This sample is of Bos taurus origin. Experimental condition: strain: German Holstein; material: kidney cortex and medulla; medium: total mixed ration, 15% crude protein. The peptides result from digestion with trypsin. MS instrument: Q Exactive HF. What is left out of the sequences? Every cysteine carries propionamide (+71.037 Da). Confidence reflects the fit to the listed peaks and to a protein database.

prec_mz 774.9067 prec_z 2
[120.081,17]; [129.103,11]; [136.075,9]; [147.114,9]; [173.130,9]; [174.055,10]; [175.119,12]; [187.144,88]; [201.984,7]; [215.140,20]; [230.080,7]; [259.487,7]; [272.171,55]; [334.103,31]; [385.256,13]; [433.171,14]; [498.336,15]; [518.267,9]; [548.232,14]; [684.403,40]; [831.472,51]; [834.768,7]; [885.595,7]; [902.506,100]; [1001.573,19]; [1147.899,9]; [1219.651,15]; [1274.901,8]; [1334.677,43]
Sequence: TIDW[Dioxidation]VAFGEIIPR (0.90)
Mods: dioxidation on W4
Elemental formula: C72H109N17O21
Calculated mass: 1547.7984 Da
Precursor error: +0.3 ppm
Matched intensity: 83%
Order taken from the database: T1-I2, G8-E9
Fragment matches:
902.506  y8
187.144  a2
272.171  y2
831.472  y7
1334.677  y11
684.403  y6
334.103  internal DW[Dioxidation]
215.140  b2
1001.573  y9
120.081  imm F
498.336  y4
1219.651  y10
433.171  internal DW[Dioxidation]V
548.232  b4
385.256  y3
175.119  y1